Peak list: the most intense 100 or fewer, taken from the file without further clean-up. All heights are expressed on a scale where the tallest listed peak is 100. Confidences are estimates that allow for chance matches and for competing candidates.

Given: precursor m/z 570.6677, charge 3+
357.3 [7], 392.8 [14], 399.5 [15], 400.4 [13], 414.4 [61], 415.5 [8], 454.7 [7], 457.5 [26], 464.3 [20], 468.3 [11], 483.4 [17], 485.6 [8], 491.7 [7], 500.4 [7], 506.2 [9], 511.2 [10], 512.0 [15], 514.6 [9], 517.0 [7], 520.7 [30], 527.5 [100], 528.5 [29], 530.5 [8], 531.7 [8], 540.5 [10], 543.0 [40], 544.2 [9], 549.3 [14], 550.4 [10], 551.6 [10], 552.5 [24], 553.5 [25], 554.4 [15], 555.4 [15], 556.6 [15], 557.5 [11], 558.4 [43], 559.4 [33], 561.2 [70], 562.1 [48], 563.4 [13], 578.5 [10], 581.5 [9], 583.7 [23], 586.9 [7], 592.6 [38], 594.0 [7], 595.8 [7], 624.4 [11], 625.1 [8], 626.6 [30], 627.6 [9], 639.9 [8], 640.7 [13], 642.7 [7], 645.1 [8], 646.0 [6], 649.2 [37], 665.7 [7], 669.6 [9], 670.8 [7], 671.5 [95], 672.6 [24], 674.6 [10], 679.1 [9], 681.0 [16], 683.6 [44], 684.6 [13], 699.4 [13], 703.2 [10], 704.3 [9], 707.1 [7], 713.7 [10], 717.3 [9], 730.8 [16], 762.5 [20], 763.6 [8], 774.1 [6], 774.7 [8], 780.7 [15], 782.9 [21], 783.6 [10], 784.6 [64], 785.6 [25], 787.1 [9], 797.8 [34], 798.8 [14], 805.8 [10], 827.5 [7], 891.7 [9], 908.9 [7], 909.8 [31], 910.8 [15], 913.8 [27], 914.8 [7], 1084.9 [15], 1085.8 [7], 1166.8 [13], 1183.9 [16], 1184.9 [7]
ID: PFVDVLLENGVLPGIK
How sure: 0.99
Chemical formula: C81H132N18O22; Matched intensity: 44%; Bond coverage: 9 of 15; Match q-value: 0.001; Observed mass: 1708.981 Da; Order taken from the database: P1-V5, P13-I15
Ions assigned: y8++ = 399.5, y4+ = 414.4, y4+ iso1 = 415.5, b8++ = 457.5, b9++ = 514.6, y10++ = 520.7, y5+ = 527.5, y5+ iso1 = 528.5, a5+ = 530.5, b10++ = 543.0, b5+ = 558.4, b11++ = 592.6, y6+ or y12++ = 626.6, b12++ = 649.2, y7-H2O+ = 665.7, b6+ = 671.5, b6+ iso1 = 672.6, y7+ = 683.6, y7+ iso1 = 684.6, b15++ = 782.9, b7+ = 784.6, b7+ iso1 = 785.6, b11+ = 1183.9, b11+ iso1 = 1184.9

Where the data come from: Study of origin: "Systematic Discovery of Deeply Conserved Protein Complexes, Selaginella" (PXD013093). In terms of species, the sample is from Selaginella moellendorffii. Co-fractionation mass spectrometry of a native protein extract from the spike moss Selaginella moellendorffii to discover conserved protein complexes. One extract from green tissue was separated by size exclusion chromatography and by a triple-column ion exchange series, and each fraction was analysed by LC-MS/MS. Experimental condition: run type: fraction series; material: green tissue; extract: native protein extract, size exclusion chromatography; fraction: SEC fraction 26. The protein sample was treated with trypsin for digestion. These spectra were measured on Orbitrap Fusion Lumos. Fragment tolerance: 0.5 m/z.